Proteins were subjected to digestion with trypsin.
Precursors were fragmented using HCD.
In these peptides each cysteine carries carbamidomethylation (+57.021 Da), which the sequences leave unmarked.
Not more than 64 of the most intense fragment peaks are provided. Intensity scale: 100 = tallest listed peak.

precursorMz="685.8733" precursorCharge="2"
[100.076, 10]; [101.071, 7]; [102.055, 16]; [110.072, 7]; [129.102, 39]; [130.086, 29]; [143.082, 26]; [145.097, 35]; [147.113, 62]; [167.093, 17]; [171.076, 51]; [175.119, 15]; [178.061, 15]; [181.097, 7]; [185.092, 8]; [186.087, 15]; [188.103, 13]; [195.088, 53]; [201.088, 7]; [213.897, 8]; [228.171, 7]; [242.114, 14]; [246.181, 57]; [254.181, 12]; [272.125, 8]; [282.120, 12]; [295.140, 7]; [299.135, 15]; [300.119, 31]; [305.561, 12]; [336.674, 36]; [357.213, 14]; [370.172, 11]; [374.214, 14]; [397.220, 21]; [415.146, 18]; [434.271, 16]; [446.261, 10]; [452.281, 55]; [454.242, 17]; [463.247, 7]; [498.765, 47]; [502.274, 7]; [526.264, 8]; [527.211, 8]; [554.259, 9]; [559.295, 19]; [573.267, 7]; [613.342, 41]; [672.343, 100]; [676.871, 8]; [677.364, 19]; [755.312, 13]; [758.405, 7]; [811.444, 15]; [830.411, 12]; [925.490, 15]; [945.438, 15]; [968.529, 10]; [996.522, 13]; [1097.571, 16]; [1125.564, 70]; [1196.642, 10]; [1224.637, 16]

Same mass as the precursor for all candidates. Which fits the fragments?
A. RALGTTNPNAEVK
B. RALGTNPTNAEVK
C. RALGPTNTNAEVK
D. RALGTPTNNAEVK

B. Looking at matched b and y ions, we get 10 for A, 12 for B, 10 for C and 10 for D.

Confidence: 0.99
Assignments:
102.06,immonium E
129.10,y1-H2O
130.09,y1-NH3
147.11,y1
228.17,y2-H2O
246.18,y2
357.21,y3-H2O
370.17,internal GTNP
397.22,b8-H2O^2
446.26,y4
454.24,b9-H2O^2
463.25,b9^2
498.77,b10^2
613.34,b6
676.87,precursor-H2O^2
677.36,precursor-NH3^2
758.41,y7
811.44,b8
925.49,b9
968.53,a10
996.52,b10
1097.57,a11
1125.56,b11
1196.64,a12
1224.64,b12